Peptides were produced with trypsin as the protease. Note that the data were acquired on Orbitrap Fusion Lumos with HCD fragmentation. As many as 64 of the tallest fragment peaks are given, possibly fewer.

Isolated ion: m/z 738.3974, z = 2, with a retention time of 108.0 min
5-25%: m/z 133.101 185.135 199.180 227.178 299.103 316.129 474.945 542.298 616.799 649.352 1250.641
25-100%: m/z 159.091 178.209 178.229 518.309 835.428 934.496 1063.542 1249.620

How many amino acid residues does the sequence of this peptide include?
Number of residues: 11.

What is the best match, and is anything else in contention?
LIWEVWMPFVR
Certainty: 0.99
Other candidates: nothing close

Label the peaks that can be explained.
y4 = 518.309 | y5 = 649.352 | y6 = 835.428 | y7 = 934.496 | y8 = 1063.542 | y9 = 1249.620 | b2 = 227.178 | b4 = 542.298 | y9-NH3++ = 616.799 | a2 = 199.180 | WE internal = 316.129 | imm(W) = 159.091

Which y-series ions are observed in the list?
y4, y5, y6, y7, y8 and y9.

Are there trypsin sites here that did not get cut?
Missed cleavages: none.

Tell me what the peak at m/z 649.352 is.
The signal at m/z 649.352 corresponds to y5, namely the last 5 residues (MPFVR), charge 1+.